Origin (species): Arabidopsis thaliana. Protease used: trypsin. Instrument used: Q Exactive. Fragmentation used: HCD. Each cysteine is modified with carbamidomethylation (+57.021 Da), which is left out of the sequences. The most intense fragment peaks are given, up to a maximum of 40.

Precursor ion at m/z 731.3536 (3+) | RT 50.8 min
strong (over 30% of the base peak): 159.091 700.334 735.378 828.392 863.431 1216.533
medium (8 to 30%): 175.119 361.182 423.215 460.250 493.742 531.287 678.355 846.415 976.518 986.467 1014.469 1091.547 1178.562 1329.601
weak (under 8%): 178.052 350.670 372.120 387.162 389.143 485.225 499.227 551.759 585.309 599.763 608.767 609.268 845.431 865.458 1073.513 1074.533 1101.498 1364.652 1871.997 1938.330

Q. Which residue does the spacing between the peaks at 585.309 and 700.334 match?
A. The match is aspartate (D): gap 115.025, residue mass 115.027.

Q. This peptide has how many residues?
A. It has 20 residues.

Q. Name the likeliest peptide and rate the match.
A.
1. IRGNSGDQWSDLQGFAVADR | very strong

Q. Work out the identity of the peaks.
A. 159.091 (imm(W)) | 175.119 (y(1)) | 350.670 (b(7)(2+)) | 361.182 (y(3)) | 389.143 (internal WSD) | 423.215 (y(8)-H2O(2+)) | 460.250 (y(4)) | 499.227 (b(9)-NH3(2+)) | 531.287 (y(5)) | 585.309 (b(6)) | 599.763 (b(11)-H2O(2+)) | 608.767 (b(11)(2+)) | 609.268 (b(11)(2+) isotope) | 678.355 (y(6)) | 700.334 (b(7)) | 735.378 (y(7)) | 828.392 (b(8)) | 845.431 (y(8)-H2O) | 846.415 (y(8)-NH3) | 863.431 (y(8)) | 976.518 (y(9)) | 1014.469 (b(9)) | 1073.513 (a(10)) | 1091.547 (y(10)) | 1101.498 (b(10)) | 1178.562 (y(11)) | 1216.533 (b(11)) | 1329.601 (b(12)) | 1364.652 (y(12))

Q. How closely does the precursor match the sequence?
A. Error in ppm: -0.8 (calculated m/z 731.3542).

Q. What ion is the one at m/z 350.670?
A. The ion b(7)(2+) accounts for m/z 350.670: the first 7 residues (IRGNSGD), charge 2+.

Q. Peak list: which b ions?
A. b6, b7, b8, b9, b10, b11 and b12.